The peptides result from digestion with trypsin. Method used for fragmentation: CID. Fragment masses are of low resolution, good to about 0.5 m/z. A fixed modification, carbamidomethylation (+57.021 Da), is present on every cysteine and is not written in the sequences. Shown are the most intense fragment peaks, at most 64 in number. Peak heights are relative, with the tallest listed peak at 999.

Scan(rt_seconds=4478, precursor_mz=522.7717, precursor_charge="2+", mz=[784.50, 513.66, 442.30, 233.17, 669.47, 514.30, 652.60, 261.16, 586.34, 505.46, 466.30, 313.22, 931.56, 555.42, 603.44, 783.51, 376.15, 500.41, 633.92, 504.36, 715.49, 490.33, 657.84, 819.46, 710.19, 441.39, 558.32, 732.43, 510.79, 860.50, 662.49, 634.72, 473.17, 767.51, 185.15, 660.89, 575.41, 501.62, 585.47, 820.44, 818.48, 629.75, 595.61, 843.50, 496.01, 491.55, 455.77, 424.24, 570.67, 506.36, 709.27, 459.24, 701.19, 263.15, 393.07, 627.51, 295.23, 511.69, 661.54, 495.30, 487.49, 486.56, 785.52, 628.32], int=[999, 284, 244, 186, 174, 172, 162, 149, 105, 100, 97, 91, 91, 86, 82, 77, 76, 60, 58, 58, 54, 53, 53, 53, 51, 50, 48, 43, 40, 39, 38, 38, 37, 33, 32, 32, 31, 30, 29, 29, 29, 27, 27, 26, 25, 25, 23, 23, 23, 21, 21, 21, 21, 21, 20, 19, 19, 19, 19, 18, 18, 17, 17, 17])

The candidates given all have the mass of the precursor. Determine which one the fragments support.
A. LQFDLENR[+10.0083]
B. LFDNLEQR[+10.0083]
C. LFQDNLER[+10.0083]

B fits best. The matched b and y ions number 5 for A, 15 for B and 8 for C.

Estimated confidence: high
Peak annotations: {"185.15": "y1", "233.17": "a2", "261.16": "b2", "295.23": "y2-H2O", "313.22": "y2", "424.24": "y3-H2O", "442.30": "y3", "466.30": "y7^2+", "490.33": "b4", "513.66": "prec-H2O^2+", "555.42": "y4", "575.41": "a5", "585.47": "b5-H2O", "586.34": "b5-NH3", "603.44": "b5", "669.47": "y5", "715.49": "b6-NH3", "732.43": "b6", "767.51": "y6-NH3", "784.50": "y6", "785.52": "y6 M+1", "843.50": "b7-NH3", "860.50": "b7", "931.56": "y7"}